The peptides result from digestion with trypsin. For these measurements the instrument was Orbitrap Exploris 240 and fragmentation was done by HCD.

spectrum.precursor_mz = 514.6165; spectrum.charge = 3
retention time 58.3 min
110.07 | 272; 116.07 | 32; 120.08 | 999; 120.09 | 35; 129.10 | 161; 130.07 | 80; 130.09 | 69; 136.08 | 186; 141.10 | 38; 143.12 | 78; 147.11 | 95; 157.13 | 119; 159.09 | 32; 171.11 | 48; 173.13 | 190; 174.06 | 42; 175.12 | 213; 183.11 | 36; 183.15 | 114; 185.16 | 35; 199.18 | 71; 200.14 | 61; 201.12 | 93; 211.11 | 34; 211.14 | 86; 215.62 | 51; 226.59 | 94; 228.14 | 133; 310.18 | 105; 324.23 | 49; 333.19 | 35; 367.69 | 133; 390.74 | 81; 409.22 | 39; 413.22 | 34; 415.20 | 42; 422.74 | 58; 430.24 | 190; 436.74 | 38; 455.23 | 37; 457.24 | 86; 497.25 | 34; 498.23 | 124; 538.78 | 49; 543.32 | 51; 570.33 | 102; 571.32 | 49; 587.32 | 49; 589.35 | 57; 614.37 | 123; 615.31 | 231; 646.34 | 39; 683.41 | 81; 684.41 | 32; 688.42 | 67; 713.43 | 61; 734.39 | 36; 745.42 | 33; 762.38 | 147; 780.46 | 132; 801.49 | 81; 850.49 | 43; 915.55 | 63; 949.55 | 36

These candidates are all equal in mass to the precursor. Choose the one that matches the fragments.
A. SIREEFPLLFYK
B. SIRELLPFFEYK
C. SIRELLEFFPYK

Option A.

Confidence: confident, 99%
Interpreted peaks: 120.08 (imm(F)), 615.31 (b5), 173.13 (a2), 136.08 (imm(Y)), 129.10 (y1-H2O), 762.38 (b6), 780.46 (y6), 183.15 (internal-PL-CO), 310.18 (y2), 570.33 (y4), 147.11 (y1), 201.12 (b2), 457.24 (y3), 211.14 (internal-PL), 683.41 (y5), 390.74 (y6 2+), 130.09 (y1-NH3), 587.32 (a5), 324.23 (internal-PLL), 734.39 (a6), 183.11 (b2-H2O)